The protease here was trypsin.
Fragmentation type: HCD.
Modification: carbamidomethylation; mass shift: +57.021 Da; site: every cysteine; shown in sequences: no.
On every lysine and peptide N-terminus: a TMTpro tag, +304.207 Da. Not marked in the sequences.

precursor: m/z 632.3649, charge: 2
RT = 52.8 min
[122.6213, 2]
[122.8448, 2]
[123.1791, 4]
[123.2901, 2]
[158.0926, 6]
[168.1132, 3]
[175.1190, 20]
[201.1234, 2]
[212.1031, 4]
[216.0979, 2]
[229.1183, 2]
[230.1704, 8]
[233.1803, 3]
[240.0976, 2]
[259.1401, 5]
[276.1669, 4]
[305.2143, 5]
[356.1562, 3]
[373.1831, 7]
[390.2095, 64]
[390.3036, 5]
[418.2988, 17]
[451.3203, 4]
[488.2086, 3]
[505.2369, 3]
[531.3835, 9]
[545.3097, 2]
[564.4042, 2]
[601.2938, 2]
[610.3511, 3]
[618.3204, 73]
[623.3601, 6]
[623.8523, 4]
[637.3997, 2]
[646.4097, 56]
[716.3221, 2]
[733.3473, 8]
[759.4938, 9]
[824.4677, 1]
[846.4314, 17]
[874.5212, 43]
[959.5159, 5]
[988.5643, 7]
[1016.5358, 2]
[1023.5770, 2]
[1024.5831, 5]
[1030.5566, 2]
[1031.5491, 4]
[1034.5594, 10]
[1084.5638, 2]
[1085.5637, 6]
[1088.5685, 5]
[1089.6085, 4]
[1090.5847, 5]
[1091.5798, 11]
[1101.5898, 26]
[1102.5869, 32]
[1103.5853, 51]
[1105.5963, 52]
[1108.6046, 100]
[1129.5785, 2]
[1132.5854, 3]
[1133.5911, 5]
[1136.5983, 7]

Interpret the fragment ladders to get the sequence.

Precursor: m/z 632.3649; charge: 2+; neutral mass: 1262.715 Da.

y series, read from the C-terminus, beginning at water plus a proton (19.018):
y1 175.1190: +156.1012 = R
y2 276.1669: +101.0479 = T
y3 390.2095: +114.0426 = N
y4 505.2369: +115.0274 = D
y5 618.3204: +113.0835 = L/I
y6 733.3473: +115.0269 = D
y7 846.4314: +113.0841 = L/I
From the final y ion to the full peptide (MH+): 417.29 = L/I with the terminal +304.21

b ladder from the N-terminus, baseline proton = 1.007:
b1 418.2988: +417.2915 = L/I with the terminal +304.21
b2 531.3835: +113.0847 = L/I
b3 646.4097: +115.0262 = D
b4 759.4938: +113.0841 = L/I
b5 874.5212: +115.0274 = D
b6 988.5643: +114.0431 = N
b7 1089.6085: +101.0442 = T
Gap from the last b ion to MH+ - H2O: 156.10 = R

Peptide matched to the spectrum: LLDIDNTR, computed mass 1262.716 Da. These steps cannot tell L from I.

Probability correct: 99%
Labelled peaks:
| m/z | ion |
|---|---|
| 158.09 | y1-NH3 |
| 175.12 | y1 |
| 201.12 | LD-CO internal |
| 216.10 | NT internal |
| 229.12 | LD internal |
| 259.14 | y2-NH3 |
| 276.17 | y2 |
| 305.21 | cleaved tag |
| 373.18 | y3-NH3 |
| 390.21 | y3 |
| 390.30 | a1 |
| 418.30 | b1 |
| 488.21 | y4-NH3 |
| 505.24 | y4 |
| 531.38 | b2 |
| 601.29 | y5-NH3 |
| 618.32 | y5 |
| 623.36 | p-H2O(2+) |
| 623.85 | p-NH3(2+) |
| 646.41 | b3 |
| 716.32 | y6-NH3 |
| 733.35 | y6 |
| 759.49 | b4 |
| 846.43 | y7 |
| 874.52 | b5 |
| 988.56 | b6 |
| 1089.61 | b7 |